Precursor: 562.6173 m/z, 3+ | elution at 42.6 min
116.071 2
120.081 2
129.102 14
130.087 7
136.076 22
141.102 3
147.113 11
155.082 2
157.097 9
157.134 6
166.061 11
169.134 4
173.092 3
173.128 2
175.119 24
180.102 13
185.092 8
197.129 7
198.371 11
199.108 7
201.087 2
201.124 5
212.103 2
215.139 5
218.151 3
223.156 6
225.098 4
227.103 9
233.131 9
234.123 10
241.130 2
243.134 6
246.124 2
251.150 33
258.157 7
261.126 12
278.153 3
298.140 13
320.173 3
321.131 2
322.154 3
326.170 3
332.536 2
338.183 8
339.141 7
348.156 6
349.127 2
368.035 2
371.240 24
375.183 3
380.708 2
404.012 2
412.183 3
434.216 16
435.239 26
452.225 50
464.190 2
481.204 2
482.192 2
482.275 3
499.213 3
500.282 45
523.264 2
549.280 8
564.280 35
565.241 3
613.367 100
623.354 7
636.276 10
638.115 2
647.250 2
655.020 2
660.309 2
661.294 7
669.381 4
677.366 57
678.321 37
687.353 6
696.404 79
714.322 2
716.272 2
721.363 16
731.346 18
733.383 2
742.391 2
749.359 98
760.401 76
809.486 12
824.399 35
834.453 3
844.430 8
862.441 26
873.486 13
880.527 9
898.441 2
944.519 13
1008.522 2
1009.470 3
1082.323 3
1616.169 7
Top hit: IHSNPEAIM[Oxidation]LELM[Oxidation]R (0.99)
Molecular formula: C71H120N20O23S2
Precursor error: +1.4 ppm
Matched intensity: 72%
Cleavages seen: 12 of 13
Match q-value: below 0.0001
Residues the ladder does not order: I1-H2
Fragment annotation: 175.119: y1+, 322.154: y2+, 435.239: y3+, 564.280: y4+, 677.366: y5+, 824.399: y6+, 1008.522: y8+, 251.150: b2+, 338.183: b3+, 452.225: b4+, 549.280: b5+, 678.321: b6+, 749.359: b7+, 375.183: b7++, 862.441: b8+, 1009.470: b9+, 258.157: y2-CH4SO+, 371.240: y3-CH4SO+, 500.282: y4-CH4SO+, 613.367: y5-CH4SO+, 760.401: y6-CH4SO+, 873.486: y7-CH4SO+, 944.519: y8-CH4SO+, 320.173: b3-H2O+, 434.216: b4-H2O+, 660.309: b6-H2O+, 661.294: b6-NH3+, 731.346: b7-H2O+, 844.430: b8-H2O+, 223.156: a2+, 721.363: a7+, 173.092: EA-CO internal, 199.108: PE-CO internal, 201.087: EA internal, 212.103: NP internal, 215.139: LE-CO internal, 225.098: HS internal, 227.103: PE internal, 233.131: IM[Oxidation]-CO internal, 243.134: LE internal, 261.126: IM[Oxidation] internal, 298.140: PEA internal, 321.131: HSN-H2O internal, 339.141: HSN internal, 412.183: NPEA internal

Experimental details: The sample originates from Schistosoma mansoni. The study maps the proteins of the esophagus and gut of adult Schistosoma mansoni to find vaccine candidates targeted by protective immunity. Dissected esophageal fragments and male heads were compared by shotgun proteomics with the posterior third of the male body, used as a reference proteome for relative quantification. Experimental condition: material: esophageal fragment; time: adult, 45 days after mouse infection. enzyme=trypsin.